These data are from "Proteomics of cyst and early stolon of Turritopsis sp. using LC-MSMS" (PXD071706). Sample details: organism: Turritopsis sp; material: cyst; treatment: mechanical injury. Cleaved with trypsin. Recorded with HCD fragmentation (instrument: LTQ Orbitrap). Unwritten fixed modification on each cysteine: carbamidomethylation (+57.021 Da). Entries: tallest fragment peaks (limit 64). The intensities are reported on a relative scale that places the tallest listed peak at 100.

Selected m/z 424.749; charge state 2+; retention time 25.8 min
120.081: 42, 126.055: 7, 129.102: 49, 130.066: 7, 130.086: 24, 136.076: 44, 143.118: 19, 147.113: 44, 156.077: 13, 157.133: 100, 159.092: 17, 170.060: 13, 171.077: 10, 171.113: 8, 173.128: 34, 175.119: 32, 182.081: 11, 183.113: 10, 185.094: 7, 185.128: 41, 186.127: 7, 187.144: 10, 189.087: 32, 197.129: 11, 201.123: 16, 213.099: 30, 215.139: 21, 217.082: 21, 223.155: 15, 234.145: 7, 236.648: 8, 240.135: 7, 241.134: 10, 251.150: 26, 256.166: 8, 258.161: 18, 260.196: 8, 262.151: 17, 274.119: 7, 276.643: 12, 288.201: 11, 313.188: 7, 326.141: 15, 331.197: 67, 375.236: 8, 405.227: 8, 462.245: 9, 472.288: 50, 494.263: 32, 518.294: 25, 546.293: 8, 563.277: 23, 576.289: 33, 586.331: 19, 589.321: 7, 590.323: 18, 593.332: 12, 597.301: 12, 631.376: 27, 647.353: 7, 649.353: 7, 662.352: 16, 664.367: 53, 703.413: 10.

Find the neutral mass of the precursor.
In daltons, 847.483, from (m/z − 1.00728) × 2.

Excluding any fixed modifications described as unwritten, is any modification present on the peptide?
No, none.

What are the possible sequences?
ALAVYPSK
Assignment confidence: confident, 99%
Alternative assignments: none

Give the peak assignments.
- 147.11: y1
- 234.15: y2
- 331.20: y3
- 494.26: y4
- 593.33: y5
- 664.37: y6
- 185.13: b2
- 256.17: b3
- 518.29: b5
- 129.10: y1-H2O
- 130.09: y1-NH3
- 313.19: y3-H2O
- 157.13: a2
- 136.08: immonium Y

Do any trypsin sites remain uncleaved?
Missed sites: 0.

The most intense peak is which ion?
The m/z 157.133 peak is a2, meaning the first 2 residues (AL), charge 1+, minus CO.